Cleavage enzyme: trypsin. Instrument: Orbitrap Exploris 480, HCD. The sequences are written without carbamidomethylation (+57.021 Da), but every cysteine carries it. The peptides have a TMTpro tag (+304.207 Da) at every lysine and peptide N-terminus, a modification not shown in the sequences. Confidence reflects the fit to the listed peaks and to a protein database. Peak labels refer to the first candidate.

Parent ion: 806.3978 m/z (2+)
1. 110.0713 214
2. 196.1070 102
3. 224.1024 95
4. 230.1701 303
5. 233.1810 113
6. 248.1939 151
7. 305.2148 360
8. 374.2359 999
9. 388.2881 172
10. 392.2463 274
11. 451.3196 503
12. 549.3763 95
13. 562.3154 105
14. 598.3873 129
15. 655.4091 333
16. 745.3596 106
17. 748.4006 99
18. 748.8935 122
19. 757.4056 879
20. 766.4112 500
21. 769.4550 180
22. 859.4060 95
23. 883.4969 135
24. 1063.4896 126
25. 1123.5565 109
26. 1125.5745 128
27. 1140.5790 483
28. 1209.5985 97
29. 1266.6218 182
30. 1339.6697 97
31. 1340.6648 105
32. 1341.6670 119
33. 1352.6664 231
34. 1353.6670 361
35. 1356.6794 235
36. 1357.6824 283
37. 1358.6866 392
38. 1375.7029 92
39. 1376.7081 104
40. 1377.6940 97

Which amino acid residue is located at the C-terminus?
K (lysine).

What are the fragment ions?
m/z 451.32: y1
m/z 598.39: y2
m/z 655.41: y3
m/z 769.46: y4
m/z 883.50: y5
m/z 1140.58: y7
m/z 1123.56: y7-NH3
m/z 745.36: b4-H3PO4
m/z 859.41: b5-H3PO4
m/z 1063.49: b7-H3PO4
m/z 757.41: prec-H3PO4²⁺
m/z 305.21: tag ion

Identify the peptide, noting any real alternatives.
S(ph)PCNNGFK
Match probability: 99%

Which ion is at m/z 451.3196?
m/z 451.3196 is due to y1, that is, the last residue (K), charge 1+.